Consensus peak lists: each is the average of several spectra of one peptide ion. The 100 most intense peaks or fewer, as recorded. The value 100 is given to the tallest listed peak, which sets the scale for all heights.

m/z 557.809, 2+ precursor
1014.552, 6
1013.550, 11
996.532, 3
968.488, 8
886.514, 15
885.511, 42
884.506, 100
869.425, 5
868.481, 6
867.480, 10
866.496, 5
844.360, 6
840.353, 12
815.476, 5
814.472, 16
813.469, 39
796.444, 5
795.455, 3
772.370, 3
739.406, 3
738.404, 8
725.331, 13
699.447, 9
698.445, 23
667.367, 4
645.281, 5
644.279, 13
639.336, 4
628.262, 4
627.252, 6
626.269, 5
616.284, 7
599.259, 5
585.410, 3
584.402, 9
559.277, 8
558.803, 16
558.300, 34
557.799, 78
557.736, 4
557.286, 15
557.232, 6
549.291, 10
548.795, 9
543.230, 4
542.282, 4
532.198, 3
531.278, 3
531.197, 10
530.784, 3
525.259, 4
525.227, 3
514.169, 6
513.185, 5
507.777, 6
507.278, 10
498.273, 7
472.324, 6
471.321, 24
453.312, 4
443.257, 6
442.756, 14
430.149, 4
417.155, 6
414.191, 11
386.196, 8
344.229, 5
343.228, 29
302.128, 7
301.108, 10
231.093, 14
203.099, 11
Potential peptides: {"TEADNIKPVK": 0.99}
PTMs: none | Formula: C48H83N13O17 | Calculated mass: 1113.6030 Da | Bond coverage: 9 of 9 | Order not fixed by the main ion series: none
Marked peaks: 343.228 = y3 | 471.321 = y4 | 584.402 = y5 | 698.445 = y6 | 813.469 = y7 | 884.506 = y8 | 442.756 = y8++ | 1013.550 = y9 | 507.278 = y9++ | 231.093 = b2 | 302.128 = b3 | 417.155 = b4 | 531.197 = b5 | 644.279 = b6 | 772.370 = b7 | 869.425 = b8 | 968.488 = b9 | 453.312 = y4-H2O | 795.455 = y7-H2O | 796.444 = y7-NH3 | 866.496 = y8-H2O | 867.480 = y8-NH3 | 498.273 = y9-H2O++ | 513.185 = b5-H2O | 514.169 = b5-NH3 | 626.269 = b6-H2O | 627.252 = b6-NH3 | 203.099 = a2 | 616.284 = a6 | 548.795 = precursor-H2O++ | 549.291 = precursor-NH3++ | 557.799 = precursor++ | 301.108 = internal ADN | 414.191 = internal ADNI | 430.149 = internal EADN | 344.229 = y3 M+1 | 443.257 = y8++ M+1 | 472.324 = y4 M+1 | 507.777 = y9++ M+1 | 532.198 = b5 M+1 | 558.300 = precursor++ M+1 | 558.803 = precursor++ M+2 | 585.410 = y5 M+1 | 628.262 = b6-NH3 M+1 | 645.281 = b6 M+1 | 699.447 = y6 M+1 | 814.472 = y7 M+1 | 815.476 = y7 M+2 | 868.481 = y8-NH3 M+1 | 885.511 = y8 M+1 | 886.514 = y8 M+2 | 1014.552 = y9 M+1

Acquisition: The sample analysed here came from Zea mays. Ion dissociation was performed by CID.